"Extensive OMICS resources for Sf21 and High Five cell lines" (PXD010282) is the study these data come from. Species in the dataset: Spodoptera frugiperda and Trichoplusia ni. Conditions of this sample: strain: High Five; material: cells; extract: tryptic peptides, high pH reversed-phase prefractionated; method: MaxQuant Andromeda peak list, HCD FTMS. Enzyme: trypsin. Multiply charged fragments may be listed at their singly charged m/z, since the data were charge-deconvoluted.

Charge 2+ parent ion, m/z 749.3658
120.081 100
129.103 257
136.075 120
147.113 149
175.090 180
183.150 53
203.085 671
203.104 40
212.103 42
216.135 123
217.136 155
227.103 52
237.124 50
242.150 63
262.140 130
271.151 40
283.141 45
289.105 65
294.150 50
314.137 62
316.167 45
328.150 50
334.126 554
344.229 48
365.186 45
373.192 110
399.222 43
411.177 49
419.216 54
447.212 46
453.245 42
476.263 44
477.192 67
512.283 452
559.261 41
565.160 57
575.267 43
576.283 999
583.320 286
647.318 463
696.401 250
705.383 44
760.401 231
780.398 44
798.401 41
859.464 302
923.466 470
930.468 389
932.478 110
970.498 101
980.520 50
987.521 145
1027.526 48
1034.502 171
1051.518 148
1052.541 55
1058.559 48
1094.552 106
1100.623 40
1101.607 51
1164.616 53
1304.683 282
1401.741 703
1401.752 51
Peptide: MAMLQYLAPNAM[Oxidation]K, probability 99%
Calculated monoisotopic mass: 1496.7190 Da | Mass error: -1.3 ppm | Intensity explained: 65% | Bond coverage: 10 of 12 | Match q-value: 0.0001
Peak identities:
120.081 100 ?
129.103 257 y1-H2O
136.075 120 imm(Y)
147.113 149 y1
175.090 180 a2
183.150 53 ?
203.085 671 b2
203.104 40 ?
212.103 42 int PN
216.135 123 ?
217.136 155 ?
227.103 52 ?
237.124 50 ?
242.150 63 int LQ
262.140 130 ?
271.151 40 ?
283.141 45 int APN
289.105 65 ?
294.150 50 y2
314.137 62 ?
316.167 45 int AML
328.150 50 ?
334.126 554 b3
344.229 48 ?
365.186 45 y3
373.192 110 int MLQ
399.222 43 ?
411.177 49 ?
419.216 54 a4
447.212 46 b4
453.245 42 ?
476.263 44 ?
477.192 67 ?
512.283 452 y5-CH4SO
559.261 41 y5-NH3
565.160 57 ?
575.267 43 b5
576.283 999 y5
583.320 286 y6-CH4SO
647.318 463 y6
696.401 250 y7-CH4SO
705.383 44 ?
760.401 231 y7
780.398 44 ?
798.401 41 ?
859.464 302 y8-CH4SO
923.466 470 y8
930.468 389 ?
932.478 110 ?
970.498 101 ?
980.520 50 ?
987.521 145 y9-CH4SO
1027.526 48 ?
1034.502 171 y9-NH3
1051.518 148 y9
1052.541 55 ?
1058.559 48 ?
1094.552 106 ?
1100.623 40 ?
1101.607 51 ?
1164.616 53 y10
1304.683 282 ?
1401.741 703 ?
1401.752 51 ?